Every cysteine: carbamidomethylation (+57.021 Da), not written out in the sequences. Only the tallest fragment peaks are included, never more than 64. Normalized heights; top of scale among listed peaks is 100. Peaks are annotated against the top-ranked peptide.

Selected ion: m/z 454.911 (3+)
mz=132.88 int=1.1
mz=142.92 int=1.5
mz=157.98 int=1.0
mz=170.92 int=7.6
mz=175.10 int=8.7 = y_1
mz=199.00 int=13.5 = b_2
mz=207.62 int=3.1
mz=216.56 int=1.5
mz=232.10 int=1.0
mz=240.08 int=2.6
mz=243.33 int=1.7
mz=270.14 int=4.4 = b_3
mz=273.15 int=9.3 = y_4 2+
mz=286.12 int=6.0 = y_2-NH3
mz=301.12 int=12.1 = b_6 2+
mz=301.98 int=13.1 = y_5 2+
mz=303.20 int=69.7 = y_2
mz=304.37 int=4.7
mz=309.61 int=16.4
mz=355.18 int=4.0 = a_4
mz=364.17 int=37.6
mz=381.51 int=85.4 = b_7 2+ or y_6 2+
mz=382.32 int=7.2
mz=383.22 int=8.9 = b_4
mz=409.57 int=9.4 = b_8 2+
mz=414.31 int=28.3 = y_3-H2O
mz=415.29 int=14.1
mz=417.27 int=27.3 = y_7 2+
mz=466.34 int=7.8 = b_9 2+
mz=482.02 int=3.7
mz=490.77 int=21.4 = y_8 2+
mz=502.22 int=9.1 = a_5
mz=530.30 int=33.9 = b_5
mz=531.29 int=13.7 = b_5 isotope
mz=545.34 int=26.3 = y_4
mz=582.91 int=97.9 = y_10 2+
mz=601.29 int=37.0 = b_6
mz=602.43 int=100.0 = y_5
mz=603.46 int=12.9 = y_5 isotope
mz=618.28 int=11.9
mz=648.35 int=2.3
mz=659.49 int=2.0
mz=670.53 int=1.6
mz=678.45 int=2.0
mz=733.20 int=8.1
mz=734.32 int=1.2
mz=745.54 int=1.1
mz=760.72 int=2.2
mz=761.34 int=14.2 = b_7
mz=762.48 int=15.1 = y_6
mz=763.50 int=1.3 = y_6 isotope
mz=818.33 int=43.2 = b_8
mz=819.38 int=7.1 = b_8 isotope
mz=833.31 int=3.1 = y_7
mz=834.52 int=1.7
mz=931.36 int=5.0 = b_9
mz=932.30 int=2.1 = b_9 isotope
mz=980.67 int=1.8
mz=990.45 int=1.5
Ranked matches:
- VVALFACGLEQR [99%]
Modifications: only the fixed ones
Theoretical neutral mass: 1361.7126 Da
Explained intensity: 84%
Cleavages seen: 10 of 11
Taxon: Bacillus subtilis
Order not fixed by the main ion series: none

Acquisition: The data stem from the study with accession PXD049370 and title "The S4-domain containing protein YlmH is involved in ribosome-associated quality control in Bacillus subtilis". The biological source of the sample is Bacillus subtilis subsp. subtilis str. 168. The study looks for new ribosome rescue factors in Bacillus subtilis and identifies YlmH as a ribosome-associated quality control factor. Proteomics of anti-FLAG pull-downs (YlmH-FLAG, other tagged proteins and an untagged control) confirmed that YlmH co-purifies with 50S ribosomal subunit proteins. Sample conditions: strain: 168; material: cells; medium: LB; extract: anti-FLAG affinity pull-down, in-gel tryptic digest. Proteins were digested with trypsin. Note that the instrument was Q Exactive Plus. Expect fragment mass errors of up to 0.5 m/z.